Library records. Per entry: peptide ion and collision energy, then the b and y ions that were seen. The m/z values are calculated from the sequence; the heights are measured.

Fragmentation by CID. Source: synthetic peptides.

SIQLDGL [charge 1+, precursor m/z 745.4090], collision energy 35
(304.150 1) (y3)
(329.182 58) (b3)
(417.234 20) (y4)
(442.266 44) (b4)
(545.293 75) (y5)
(557.293 100) (b5)
(614.314 50) (b6)
(658.377 4) (y6)

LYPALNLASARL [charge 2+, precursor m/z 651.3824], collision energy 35
(277.155 4) (b2)
(288.203 3) (y2)
(359.240 1) (y3)
(445.245 1) (b4)
(446.272 8) (y4)
(513.309 100) (y10++)
(517.309 6) (y5)
(558.329 6) (b5)
(585.835 43) (b11++)
(594.840 5) (y11++)
(630.393 3) (y6)
(744.436 4) (y7)
(785.456 2) (b7)
(856.493 4) (b8)
(857.520 4) (y8)
(928.557 1) (y9)
(943.525 1) (b9)
(1014.562 2) (b10)
(1025.610 22) (y10)
(1170.663 2) (b11)

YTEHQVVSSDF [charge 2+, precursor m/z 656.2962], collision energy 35
(265.118 2) (b2)
(281.113 21) (y2)
(368.145 8) (y3)
(455.177 36) (y4)
(459.719 2) (y8++)
(472.727 8) (b8++)
(516.243 3) (b9++)
(524.241 11) (y9++)
(531.220 3) (b4)
(554.246 18) (y5)
(573.757 61) (b10++)
(574.765 15) (y10++)
(758.347 31) (b6)
(781.373 2) (y7)
(857.415 100) (b7)
(944.447 17) (b8)
(1031.479 10) (b9)
(1047.474 1) (y9)
(1146.506 8) (b10)

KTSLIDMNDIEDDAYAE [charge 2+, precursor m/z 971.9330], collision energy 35
(382.161 20) (y3)
(430.266 9) (b4)
(453.198 5) (y4)
(543.350 48) (b5)
(566.289 2) (b10++)
(568.225 4) (y5)
(630.811 2) (b11++)
(658.377 28) (b6)
(683.252 14) (y6)
(688.324 2) (b12++)
(745.838 8) (b13++)
(781.356 22) (b14++)
(789.417 44) (b7)
(812.294 36) (y7)
(862.888 92) (b15++)
(898.406 100) (b16++)
(903.460 22) (b8)
(925.379 16) (y8)
(1018.487 31) (b9)
(1040.406 7) (y9)
(1131.571 86) (b10)
(1154.448 18) (y10)
(1260.614 42) (b11)
(1285.489 14) (y11)
(1375.641 19) (b12)
(1400.516 29) (y12)
(1490.668 18) (b13)
(1513.600 8) (y13)
(1561.705 74) (b14)
(1626.684 3) (y14)
(1713.716 3) (y15)
(1724.768 26) (b15)

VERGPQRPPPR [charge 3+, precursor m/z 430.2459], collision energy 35
(175.119 5) (y1)
(229.118 5) (b2)
(233.642 9) (y4++)
(272.172 5) (y2)
(311.693 6) (y5++)
(369.224 11) (y3)
(385.219 9) (b3)
(412.230 100) (b7++)
(424.248 3) (y7++)
(442.241 3) (b4)
(452.759 43) (y8++)
(460.757 8) (b8++)
(466.277 99) (y4)
(509.283 6) (b9++)
(530.810 2) (y9++)
(539.294 2) (b5)
(557.809 10) (b10++)
(667.352 9) (b6)

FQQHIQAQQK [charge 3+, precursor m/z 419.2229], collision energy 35
(147.113 5) (y1)
(271.130 8) (b4++)
(275.171 5) (y2)
(276.134 63) (b2)
(301.666 5) (y5++)
(327.672 13) (b5++)
(358.208 47) (y6++)
(391.701 24) (b6++)
(403.230 18) (y3)
(404.193 18) (b3)
(426.738 18) (y7++)
(474.267 53) (y4)
(490.767 100) (y8++)
(491.249 61) (b8++)
(541.252 45) (b4)
(555.278 68) (b9++)
(602.326 39) (y5)
(654.336 3) (b5)
(715.410 16) (y6)
(782.394 3) (b6)
(853.432 3) (b7)

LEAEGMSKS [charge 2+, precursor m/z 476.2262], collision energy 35
(234.145 2) (y2)
(243.134 48) (b2)
(314.171 9) (b3)
(321.177 8) (y3)
(355.163 1) (y7++)
(419.684 2) (y8++)
(423.705 27) (b8++)
(443.214 14) (b4)
(452.217 6) (y4)
(500.235 3) (b5)
(509.239 20) (y5)
(631.276 15) (b6)
(638.281 13) (y6)
(709.319 100) (y7)
(718.308 12) (b7)
(838.361 7) (y8)
(846.403 11) (b8)

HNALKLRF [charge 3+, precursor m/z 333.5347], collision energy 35
(166.086 18) (y1)
(218.619 7) (b4++)
(252.109 14) (b2)
(282.666 14) (b5++)
(322.187 14) (y2)
(323.146 48) (b3)
(374.247 7) (y6++)
(417.259 10) (b7++)
(431.269 30) (y7++)
(435.271 100) (y3)
(436.230 76) (b4)
(563.366 31) (y4)
(564.325 12) (b5)

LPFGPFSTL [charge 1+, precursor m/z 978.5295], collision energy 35
(320.182 2) (y3)
(358.213 2) (b3)
(415.234 9) (b4)
(512.287 4) (b5)
(564.303 52) (y5)
(621.324 63) (y6)
(659.355 44) (b6)
(746.387 20) (b7)
(768.393 30) (y7)
(847.435 82) (b8)
(865.445 100) (y8)

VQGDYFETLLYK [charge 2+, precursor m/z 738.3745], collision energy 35
(228.134 8) (b2)
(285.156 2) (b3)
(310.176 5) (y2)
(400.183 4) (b4)
(423.260 6) (y3)
(536.344 4) (y4)
(563.246 4) (b5)
(637.392 9) (y5)
(688.840 20) (y11++)
(710.314 4) (b6)
(766.435 14) (y6)
(839.357 2) (b7)
(913.503 26) (y7)
(940.405 1) (b8)
(1053.489 3) (b9)
(1076.566 17) (y8)
(1166.573 4) (b10)
(1191.593 6) (y9)
(1248.615 100) (y10)
(1329.636 2) (b11)

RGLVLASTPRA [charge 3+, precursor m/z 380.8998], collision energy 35
(222.632 11) (y4++)
(266.148 11) (y5++)
(270.187 11) (b5++)
(305.705 67) (b6++)
(327.214 11) (b3)
(343.209 89) (y3)
(349.221 56) (b7++)
(358.208 22) (y7++)
(399.745 33) (b8++)
(426.282 56) (b4)
(444.257 22) (y4)
(464.285 11) (y9++)
(492.795 11) (y10++)
(526.322 11) (b10++)
(531.289 100) (y5)
(539.366 44) (b5)
(602.326 11) (y6)
(610.404 11) (b6)